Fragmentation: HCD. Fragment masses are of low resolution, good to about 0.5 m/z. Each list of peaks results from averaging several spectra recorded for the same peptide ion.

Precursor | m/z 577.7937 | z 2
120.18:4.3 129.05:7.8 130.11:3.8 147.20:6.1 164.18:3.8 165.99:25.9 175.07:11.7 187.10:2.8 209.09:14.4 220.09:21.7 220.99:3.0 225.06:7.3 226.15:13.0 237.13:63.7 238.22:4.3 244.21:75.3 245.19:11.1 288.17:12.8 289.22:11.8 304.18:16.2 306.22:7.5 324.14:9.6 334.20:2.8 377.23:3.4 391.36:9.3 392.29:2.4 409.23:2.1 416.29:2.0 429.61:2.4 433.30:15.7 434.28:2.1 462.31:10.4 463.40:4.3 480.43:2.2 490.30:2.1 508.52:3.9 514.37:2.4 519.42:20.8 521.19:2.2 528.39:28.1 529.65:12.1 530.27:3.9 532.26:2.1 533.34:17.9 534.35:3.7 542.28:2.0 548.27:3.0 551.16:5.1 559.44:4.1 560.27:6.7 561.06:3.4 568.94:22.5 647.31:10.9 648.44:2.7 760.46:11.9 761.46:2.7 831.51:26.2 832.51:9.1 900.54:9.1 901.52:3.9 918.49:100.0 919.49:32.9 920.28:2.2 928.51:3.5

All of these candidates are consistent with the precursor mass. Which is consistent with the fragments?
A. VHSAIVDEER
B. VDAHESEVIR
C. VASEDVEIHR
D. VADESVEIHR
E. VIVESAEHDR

(A)

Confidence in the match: near certain, 99%
Peak assignments: 918.49 y(8) | 237.13 b(2) | 919.49 y(8) 13C | 528.39 y(9)^2 | 831.51 y(7) | 568.94 prec-H2O^2 | 220.09 b(2)-NH3 | 519.42 y(9)-H2O^2 | 304.18 y(2) | 433.30 y(3) | 209.09 a(2) | 760.46 y(6) | 175.07 y(1) | 647.31 y(5) | 324.14 b(3) | 900.54 y(8)-H2O | 832.51 y(7) 13C | 306.22 b(3)-H2O | 530.27 y(4)-H2O | 377.23 b(4)-H2O | 548.27 y(4) | 761.46 y(6) 13C | 648.44 y(5) 13C | 490.30 b(5)-H2O | 434.28 y(3) 13C